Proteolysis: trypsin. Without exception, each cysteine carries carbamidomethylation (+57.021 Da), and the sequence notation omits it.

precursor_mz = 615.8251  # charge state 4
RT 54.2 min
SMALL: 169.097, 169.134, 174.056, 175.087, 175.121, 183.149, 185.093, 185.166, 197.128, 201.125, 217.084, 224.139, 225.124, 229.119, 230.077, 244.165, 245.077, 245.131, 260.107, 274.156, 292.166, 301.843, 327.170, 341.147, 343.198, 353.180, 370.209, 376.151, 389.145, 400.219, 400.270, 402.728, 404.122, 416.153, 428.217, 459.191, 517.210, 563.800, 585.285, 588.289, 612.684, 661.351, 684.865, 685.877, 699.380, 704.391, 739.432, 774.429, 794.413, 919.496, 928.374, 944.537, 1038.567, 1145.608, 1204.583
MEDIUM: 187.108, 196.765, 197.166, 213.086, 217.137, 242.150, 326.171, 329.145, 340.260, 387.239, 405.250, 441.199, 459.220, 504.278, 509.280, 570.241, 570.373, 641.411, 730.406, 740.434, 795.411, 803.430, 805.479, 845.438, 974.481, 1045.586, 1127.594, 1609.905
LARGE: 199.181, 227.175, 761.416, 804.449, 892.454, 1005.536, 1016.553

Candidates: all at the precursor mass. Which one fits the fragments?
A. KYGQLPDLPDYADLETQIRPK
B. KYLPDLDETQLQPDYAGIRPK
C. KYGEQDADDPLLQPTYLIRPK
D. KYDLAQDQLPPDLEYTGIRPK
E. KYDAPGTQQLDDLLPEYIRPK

B. How many b and y ions does each candidate match? 7 for A, 11 for B, 4 for C, 5 for D and 4 for E.

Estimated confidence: almost certain
Peak labels:
AGI internal	242.150
y2	244.165
b2-H2O	274.156
b2	292.166
LPD internal	326.171
QPD internal	341.147
TQL internal	343.198
QLQ internal	370.209
PDY internal	376.151
b3-H2O	387.239
y3	400.270
b3	405.250
PDLD internal	441.199
y10-H2O^2	563.800
PDLDE internal	570.241
y5	570.373
y6	641.411
y12-NH3^2	684.865
b6	730.406
b7	845.438
y8	919.496
b8	974.481
y9	1016.553
y10-NH3	1127.594
Likely co-fragmented peptide: LILMGSITGQAK, 2+, precursor 616.36. Ions: b2 227.175, b3 340.260, y5 504.278, y7 704.391, y8 761.416, y9 892.454, y10 1005.536